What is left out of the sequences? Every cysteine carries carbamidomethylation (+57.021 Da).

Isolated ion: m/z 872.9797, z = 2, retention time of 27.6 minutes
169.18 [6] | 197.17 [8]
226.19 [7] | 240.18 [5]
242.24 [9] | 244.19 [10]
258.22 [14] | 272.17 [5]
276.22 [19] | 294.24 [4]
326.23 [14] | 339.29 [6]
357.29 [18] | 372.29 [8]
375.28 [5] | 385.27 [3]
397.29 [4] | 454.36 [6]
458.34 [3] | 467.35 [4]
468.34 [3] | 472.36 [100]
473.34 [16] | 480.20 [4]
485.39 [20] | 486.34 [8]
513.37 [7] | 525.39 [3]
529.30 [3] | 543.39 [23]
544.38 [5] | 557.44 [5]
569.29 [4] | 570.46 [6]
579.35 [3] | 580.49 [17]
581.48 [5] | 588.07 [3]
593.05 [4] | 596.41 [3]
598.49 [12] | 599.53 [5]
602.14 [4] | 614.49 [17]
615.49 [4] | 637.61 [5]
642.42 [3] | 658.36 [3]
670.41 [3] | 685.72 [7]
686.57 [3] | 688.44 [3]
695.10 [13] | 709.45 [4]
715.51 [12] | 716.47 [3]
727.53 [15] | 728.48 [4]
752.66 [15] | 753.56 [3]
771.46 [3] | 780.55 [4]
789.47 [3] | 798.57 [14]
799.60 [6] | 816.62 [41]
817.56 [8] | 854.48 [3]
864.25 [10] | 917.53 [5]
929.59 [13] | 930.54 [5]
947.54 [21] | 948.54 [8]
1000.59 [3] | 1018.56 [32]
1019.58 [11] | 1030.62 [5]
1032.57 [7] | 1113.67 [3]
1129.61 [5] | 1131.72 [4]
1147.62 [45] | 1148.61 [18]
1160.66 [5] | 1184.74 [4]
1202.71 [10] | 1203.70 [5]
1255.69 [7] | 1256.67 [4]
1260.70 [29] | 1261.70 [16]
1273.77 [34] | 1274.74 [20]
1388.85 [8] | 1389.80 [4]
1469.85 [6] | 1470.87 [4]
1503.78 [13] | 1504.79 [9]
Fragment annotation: {"276.22": "y2 +EK", "375.28": "y3 +V", "472.36": "y4 +P", "543.39": "y5 +A", "614.49": "y6 +A", "715.51": "y7 +T", "816.62": "y8 +T", "947.54": "y9 +M", "1018.56": "y10 +A", "1147.62": "y11 +E", "1260.70": "y12 +L", "1388.85": "y13 +K", "695.10": "y13^2", "1503.78": "y14 +D", "752.66": "y14^2", "242.24": "b2 +IK", "357.29": "b3 +D", "485.39": "b4 +K", "598.49": "b5 +L", "727.53": "b6 +E", "798.57": "b7 +A", "929.59": "b8 +M", "1030.62": "b9 +T", "1131.72": "b10 +T", "1202.71": "b11 +A", "1273.77": "b12 +A", "1469.85": "b14 +PV", "258.22": "y2-H2O", "454.36": "y4-H2O", "525.39": "y5-H2O", "596.41": "y6-H2O", "1000.59": "y10-H2O", "1129.61": "y11-H2O", "339.29": "b3-H2O", "467.35": "b4-H2O", "580.49": "b5-H2O", "709.45": "b6-H2O", "780.55": "b7-H2O", "1113.67": "b10-H2O", "1184.74": "b11-H2O", "1255.69": "b12-H2O", "570.46": "a5", "864.25": "prec-H2O^2", "473.34": "y4 13C", "486.34": "b4 13C", "544.38": "y5 13C", "599.53": "b5 13C", "615.49": "y6 13C", "716.47": "y7 13C", "728.48": "b6 13C", "799.60": "b7 13C", "817.56": "y8 13C", "948.54": "y9 13C", "1019.58": "y10 13C", "1148.61": "y11 13C", "1203.70": "b11 13C", "1261.70": "y12 13C", "1274.74": "b12 13C", "1389.80": "y13 13C", "1470.87": "b14 13C", "1504.79": "y14 13C"}
Matches: {"IKDKLEAMTTAAPVEK": "99%"}
Modifications: none
Elemental formula: C76H133N19O25S
Monoisotopic mass: 1743.9441 Da
Precursor neutral mass: 1743.945 Da
Order not fixed by the main ion series: I1-K2, E15-K16

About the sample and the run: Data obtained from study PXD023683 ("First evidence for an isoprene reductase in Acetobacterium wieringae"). Sample details: organism: enrichment culture (Acetobacterium wieringae and Comamonas sp.); material: cells; medium: H2/bicarbonate minimal medium; treatment: isoprene; time: 10 days. Enzyme used for proteolysis: trypsin. Precursors were fragmented using HCD; instrument: Orbitrap Fusion Lumos. Expect fragment mass errors of up to 0.5 m/z.